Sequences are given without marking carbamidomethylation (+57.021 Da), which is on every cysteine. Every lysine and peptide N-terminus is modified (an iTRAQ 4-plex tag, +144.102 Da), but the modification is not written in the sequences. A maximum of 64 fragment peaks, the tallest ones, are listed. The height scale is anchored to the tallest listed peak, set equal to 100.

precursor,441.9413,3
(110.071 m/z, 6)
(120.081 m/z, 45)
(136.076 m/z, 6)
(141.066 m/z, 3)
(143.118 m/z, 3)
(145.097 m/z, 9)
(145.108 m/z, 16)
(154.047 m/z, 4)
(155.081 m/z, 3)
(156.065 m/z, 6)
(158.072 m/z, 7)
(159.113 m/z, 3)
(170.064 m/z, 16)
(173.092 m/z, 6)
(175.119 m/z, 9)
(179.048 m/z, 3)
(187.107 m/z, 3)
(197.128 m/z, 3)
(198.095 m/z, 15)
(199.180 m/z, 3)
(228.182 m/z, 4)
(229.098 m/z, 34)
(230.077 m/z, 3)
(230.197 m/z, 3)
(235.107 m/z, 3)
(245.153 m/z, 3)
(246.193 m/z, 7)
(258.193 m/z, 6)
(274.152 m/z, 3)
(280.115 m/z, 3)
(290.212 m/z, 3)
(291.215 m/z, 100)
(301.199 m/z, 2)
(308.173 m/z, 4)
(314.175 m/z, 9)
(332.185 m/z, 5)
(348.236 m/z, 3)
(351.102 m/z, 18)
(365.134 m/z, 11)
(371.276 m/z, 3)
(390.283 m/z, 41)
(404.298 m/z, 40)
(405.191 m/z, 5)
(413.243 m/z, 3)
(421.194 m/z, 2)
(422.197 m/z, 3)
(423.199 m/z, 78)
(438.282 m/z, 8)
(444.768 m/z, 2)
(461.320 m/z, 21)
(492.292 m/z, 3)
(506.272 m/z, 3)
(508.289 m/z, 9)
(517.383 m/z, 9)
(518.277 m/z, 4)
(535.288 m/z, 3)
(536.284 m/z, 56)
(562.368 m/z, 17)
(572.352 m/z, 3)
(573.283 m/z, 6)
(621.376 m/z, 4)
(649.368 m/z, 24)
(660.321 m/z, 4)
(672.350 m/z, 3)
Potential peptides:
* YDILLTAVK - confident
Mods: only the fixed ones
Formula: C57[13C]6H106N12[15N]2O16
Theoretical neutral mass: 1322.8053 Da
Precursor mass error: -2.5 ppm
Share of listed intensity explained: 54%
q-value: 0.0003
Organism: Mus musculus
Neutral mass: 1322.802 Da
Stretches of unproven order: none
Fragment assignments: 291.215 y1, 423.199 b2, 536.284 b3, 390.283 y2, 649.368 b4, 461.320 y3, 562.368 y4, 145.108 cleaved tag, 508.289 a3, 145.097 internal TA-CO, 136.076 immonium Y, 173.092 internal TA, 405.191 b2-H2O, 518.277 b3-H2O, 621.376 a4, 308.173 b1, 155.081 internal TA-H2O

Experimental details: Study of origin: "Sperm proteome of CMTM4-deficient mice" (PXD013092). The specimen is from Mus musculus. Conditions of this sample: material: sperm; itraq mix: Cmtm4 knockout and wild type. Protein cleavage by trypsin. Instrument: Q Exactive.